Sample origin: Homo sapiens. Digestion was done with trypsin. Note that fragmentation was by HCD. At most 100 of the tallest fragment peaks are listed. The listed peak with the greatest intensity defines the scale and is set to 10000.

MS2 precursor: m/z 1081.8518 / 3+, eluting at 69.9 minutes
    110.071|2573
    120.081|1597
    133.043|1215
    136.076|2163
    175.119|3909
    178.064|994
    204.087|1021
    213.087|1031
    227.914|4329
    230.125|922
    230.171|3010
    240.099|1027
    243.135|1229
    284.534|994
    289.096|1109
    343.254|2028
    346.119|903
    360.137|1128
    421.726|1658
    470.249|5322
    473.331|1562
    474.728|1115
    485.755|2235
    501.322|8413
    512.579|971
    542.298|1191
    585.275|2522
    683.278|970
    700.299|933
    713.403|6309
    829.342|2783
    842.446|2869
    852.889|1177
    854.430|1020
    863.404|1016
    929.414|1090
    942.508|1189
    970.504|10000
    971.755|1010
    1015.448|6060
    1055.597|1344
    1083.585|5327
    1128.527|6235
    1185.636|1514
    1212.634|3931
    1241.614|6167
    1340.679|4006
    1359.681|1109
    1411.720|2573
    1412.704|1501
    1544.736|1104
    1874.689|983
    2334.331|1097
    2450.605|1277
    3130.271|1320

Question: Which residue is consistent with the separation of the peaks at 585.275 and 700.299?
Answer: Gap: 115.024 | Match: aspartate (D) | Residue mass: 115.027

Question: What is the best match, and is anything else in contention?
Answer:
1. [TMT6plex]-LGTPDEQLEM[Oxidation]ANC[Carbamidomethyl]QAVILSVEDDTGHR (prob. 99%)

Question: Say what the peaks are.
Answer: 970.504 is b7 | 501.322 is b3 | 713.403 is b5 | 1128.527 is y10 | 1241.614 is y11 | 1015.448 is y9 | 1083.585 is b8 | 470.249 is y4 | 1340.679 is y12 | 1212.634 is b9 | 175.119 is y1 | 230.171 is cleaved tag | 842.446 is b6 | 829.342 is y7 | 110.071 is imm(H) | 1411.720 is y13 | 585.275 is y5 | 343.254 is b1 | 473.331 is a3 | 1412.704 is b11-H2O | 1055.597 is a8 | 243.135 is int. LE | 133.043 is imm(C(cam)) | 942.508 is a7 | 289.096 is int. C[Carbamidomethyl]Q | 1359.681 is b10 | 1544.736 is b12 | 213.087 is int. PD | 683.278 is y6-NH3 | 700.299 is y6 | 346.119 is int. ANC[Carbamidomethyl]

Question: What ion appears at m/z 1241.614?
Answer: m/z 1241.614 is labelled y11, which refers to the last 11 residues (ILSVEDDTGHR), charge 1+.

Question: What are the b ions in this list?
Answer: b1, b3, b5, b6, b7, b8, b9, b10 and b12.

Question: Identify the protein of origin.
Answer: Stalled ribosome sensor GCN1 (GCN1, Q92616), residues 2124 to 2150.